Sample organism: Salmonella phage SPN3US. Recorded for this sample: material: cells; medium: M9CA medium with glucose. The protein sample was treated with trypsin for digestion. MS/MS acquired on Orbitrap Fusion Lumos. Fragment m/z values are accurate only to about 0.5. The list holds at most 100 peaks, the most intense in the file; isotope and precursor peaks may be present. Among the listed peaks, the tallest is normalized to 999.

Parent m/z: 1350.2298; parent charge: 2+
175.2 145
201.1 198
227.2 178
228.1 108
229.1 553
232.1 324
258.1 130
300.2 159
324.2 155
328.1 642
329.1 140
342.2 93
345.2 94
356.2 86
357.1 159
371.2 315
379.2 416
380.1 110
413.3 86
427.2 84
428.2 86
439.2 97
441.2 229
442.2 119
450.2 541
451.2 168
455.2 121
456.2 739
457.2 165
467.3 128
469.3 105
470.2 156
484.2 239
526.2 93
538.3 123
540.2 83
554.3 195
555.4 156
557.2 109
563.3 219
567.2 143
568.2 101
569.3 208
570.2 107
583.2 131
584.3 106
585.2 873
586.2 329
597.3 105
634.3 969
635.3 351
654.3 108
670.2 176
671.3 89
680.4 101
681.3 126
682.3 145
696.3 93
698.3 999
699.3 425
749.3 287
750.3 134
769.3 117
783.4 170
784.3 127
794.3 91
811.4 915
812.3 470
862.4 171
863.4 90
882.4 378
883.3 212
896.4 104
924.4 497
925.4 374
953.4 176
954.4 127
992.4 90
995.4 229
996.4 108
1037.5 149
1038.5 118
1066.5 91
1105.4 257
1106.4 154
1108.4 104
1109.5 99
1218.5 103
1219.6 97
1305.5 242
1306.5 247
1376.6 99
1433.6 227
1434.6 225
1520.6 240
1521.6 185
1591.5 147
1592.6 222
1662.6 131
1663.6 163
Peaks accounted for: 175.2 = y(1) +R, 232.1 = y(2) +G, 379.2 = y(3) +F, 450.2 = y(4) +A, 563.3 = y(5) +L, 634.3 = y(6) +A, 749.3 = y(7) +D, 862.4 = y(8) +I, 1105.4 = y(10) +NE, 1218.5 = y(11) +L, 1305.5 = y(12) +S, 1376.6 = y(13) +A, 1433.6 = y(14) +G, 1520.6 = y(15) +S, 1591.5 = y(16) +A, 1662.6 = y(17) +A, 227.2 = b(2) +IL, 324.2 = b(3) +P, 455.2 = b(4) +M, 554.3 = b(5) +V, 682.3 = b(6) +Q, 811.4 = b(7) +E, 924.4 = b(8) +I, 1037.5 = b(9) +L, 1108.4 = b(10) +A, 794.3 = b(7)-NH3, 1306.5 = b(13)-NH3, 427.2 = a(4), 526.2 = a(5), 654.3 = a(6), 783.4 = a(7), 896.4 = a(8), 380.1 = y(3) isotope, 451.2 = y(4) isotope, 635.3 = y(6) isotope, 750.3 = y(7) isotope, 812.3 = b(7) isotope, 863.4 = y(8) isotope, 925.4 = b(8) isotope, 1038.5 = b(9) isotope, 1106.4 = y(10) isotope, 1219.6 = y(11) isotope, 1434.6 = y(14) isotope, 1521.6 = y(15) isotope, 1663.6 = y(17) isotope
Top hit: ILPMVQEILAASGASLNEIDALAFGR (99%)
Formula: C120H199N31O37S | Theoretical neutral mass: 2698.4364 Da | Precursor mass error: +3.2 ppm | Neutral mass: 2698.445 Da | Residues the ladder does not order: N17-E18